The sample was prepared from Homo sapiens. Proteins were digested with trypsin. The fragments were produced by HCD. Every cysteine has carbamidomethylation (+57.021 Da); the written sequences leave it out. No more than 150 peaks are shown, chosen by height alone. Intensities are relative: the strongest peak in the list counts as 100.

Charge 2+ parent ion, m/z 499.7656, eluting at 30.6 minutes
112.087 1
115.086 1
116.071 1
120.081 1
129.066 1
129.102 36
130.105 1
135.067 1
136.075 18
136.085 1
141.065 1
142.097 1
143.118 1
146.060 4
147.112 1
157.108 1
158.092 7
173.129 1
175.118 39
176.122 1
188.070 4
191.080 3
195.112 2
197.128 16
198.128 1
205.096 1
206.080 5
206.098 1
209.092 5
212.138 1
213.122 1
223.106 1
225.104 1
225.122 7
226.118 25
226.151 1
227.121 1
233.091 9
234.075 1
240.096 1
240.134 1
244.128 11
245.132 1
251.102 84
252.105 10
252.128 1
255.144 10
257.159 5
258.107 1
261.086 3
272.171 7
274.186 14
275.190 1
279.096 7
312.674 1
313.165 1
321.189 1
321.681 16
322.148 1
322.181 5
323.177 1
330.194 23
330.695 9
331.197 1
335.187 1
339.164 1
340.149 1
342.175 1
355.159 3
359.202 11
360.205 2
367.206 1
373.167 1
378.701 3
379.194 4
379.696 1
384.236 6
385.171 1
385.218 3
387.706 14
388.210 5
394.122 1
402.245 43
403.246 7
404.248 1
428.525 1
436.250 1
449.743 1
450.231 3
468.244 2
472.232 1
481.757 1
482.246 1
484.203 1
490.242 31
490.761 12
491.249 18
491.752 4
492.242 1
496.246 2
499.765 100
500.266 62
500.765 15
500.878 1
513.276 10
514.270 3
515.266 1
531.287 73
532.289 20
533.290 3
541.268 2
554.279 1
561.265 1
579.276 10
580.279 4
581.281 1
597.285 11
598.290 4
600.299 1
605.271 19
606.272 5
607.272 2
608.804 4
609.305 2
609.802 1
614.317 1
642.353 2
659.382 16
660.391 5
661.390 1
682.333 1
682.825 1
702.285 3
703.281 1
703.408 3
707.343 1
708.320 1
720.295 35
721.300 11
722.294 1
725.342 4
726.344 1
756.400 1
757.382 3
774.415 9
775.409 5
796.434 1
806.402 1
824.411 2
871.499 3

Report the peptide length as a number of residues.
8 residues in total.

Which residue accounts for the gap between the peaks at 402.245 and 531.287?
A difference of 129.042 is observed; it matches glutamate (E), residue mass 129.043.

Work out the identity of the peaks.
y1 +R = 175.118; y2 +V = 274.186; y3 +Q = 402.245; y4 +E = 531.287; y5 +K = 659.382; y5(2+) = 330.194; y6 +D = 774.415; y6(2+) = 387.706; b2 +(pyro)-QL = 225.122; b3 +D = 340.149; b4 +K = 468.244; b5 +E = 597.285; b6 +Q = 725.342; b7 +V = 824.411; y1-18 = 157.108; y1-17 = 158.092; y2-17 = 257.159; y3-18 = 384.236; y3-17 = 385.218; y4-18 = 513.276; y5-17 = 642.353; y5-18(2+) = 321.189; y5-17(2+) = 321.681; y6-18 = 756.400; y6-17 = 757.382; y6-18(2+) = 378.701; y6-17(2+) = 379.194; b4-18 = 450.231; b5-18 = 579.276; b6-17 = 708.320; b7-18 = 806.402; a2 = 197.128; precursor-18(2+) = 490.761; precursor(2+) = 499.765; int. EQ-18 = 240.096; int. DK = 244.128; int. EQ = 258.107; int. DKE-18 = 355.159; int. DKE = 373.167; immonium R-17 = 112.087; y1+i = 176.122; int. DK+i = 245.132; y2+i = 275.190; y5-17(2+)+i = 322.181; y5(2+)+i = 330.695; y5(2+)+2i = 331.197; y6-17(2+)+i = 379.696; y6(2+)+i = 388.210; y3+i = 403.246; y3+2i = 404.248; precursor(2+)+i = 500.266; precursor(2+)+2i = 500.765; y4+i = 532.289; y4+2i = 533.290; b5-18+i = 580.279; b5-18+2i = 581.281; b5+i = 598.290; y5+i = 660.391; y5+2i = 661.390; b6+i = 726.344

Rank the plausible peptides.
(pyro)-QLDKEQVR (near certain)

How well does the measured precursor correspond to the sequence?
Calc. m/z 499.7669, error -2.6 ppm.